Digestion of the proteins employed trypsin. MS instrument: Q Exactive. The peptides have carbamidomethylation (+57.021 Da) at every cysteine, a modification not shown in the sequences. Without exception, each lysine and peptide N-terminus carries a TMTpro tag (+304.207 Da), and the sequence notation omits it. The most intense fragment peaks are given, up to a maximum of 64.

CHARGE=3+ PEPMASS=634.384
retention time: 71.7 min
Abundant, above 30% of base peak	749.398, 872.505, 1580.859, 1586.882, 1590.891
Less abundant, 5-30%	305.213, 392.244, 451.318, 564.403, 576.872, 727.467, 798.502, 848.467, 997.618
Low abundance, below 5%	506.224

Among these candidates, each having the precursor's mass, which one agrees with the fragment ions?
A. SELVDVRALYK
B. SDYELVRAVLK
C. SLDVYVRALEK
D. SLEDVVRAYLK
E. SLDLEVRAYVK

Pick D, SLEDVVRAYLK.

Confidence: 99%
Marked peaks:
mz,ion
305.213,intact tag
392.244,b1
451.318,y1
564.403,y2
576.872,y7^2+
727.467,y3
749.398,b4
798.502,y4
848.467,b5